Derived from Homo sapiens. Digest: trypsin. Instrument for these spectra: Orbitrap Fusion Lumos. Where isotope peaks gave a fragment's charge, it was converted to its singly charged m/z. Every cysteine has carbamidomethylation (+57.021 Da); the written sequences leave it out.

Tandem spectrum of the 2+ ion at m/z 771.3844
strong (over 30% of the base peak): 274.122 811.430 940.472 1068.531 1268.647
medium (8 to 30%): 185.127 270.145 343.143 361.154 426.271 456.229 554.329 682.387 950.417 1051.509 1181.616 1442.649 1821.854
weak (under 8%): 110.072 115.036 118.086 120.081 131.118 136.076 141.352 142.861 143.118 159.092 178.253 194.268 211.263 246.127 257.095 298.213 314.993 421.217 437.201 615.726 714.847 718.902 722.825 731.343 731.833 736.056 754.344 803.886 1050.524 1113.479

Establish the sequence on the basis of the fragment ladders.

With a charge of 2+, the precursor at m/z 771.3844 amounts to 1540.754 Da as a neutral molecule.

y ladder, read from the C-terminal end, beginning with water plus a proton (19.018):
y1 185.127: +166.109 = R(+10.01)
y2 298.213: +113.086 = L/I
y3 426.271: +128.058 = Q
y4 554.329: +128.058 = Q
y5 682.387: +128.058 = Q
y6 811.430: +129.043 = E
y7 940.472: +129.042 = E
y8 1068.531: +128.059 = Q
y9 1181.616: +113.085 = L/I
y10 1268.647: +87.031 = S
From: last y ion; to: whole peptide (MH+); difference: 273.11 = perhaps C(+57.02) + L/I, or S + W (order unknown)

b-ion series, N-terminus onward, starting at 1.007 (a proton):
b2 274.122: +273.115 = perhaps C(+57.02) + L/I, or S + W (order unknown)
b3 361.154: +87.032 = S
b ion 731.343: +370.189 = a gap of unknown composition

The steps fix [273.115 Da]SLQEEQQQLR[+10.0083], where a mass stands for residues that they leave open. L = Leu or Ile.

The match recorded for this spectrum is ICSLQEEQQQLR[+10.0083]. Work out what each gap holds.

273.115: IC[+57.0215], 273.115 by calculation
Calculated mass 1540.754 Da; observed 1540.754 Da.

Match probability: 99%
What each peak is:
y10: 1268.65
y8: 1068.53
y7: 940.47
b2: 274.12
y6: 811.43
b3: 361.15
y9: 1181.62
y5: 682.39
y8-NH3: 1051.51
y3: 426.27
y4: 554.33
b3-H2O: 343.14
y1: 185.13
b4-H2O: 456.23
y8-H2O: 1050.52
y11^2+: 714.85
a2: 246.13
y2: 298.21
b6: 731.34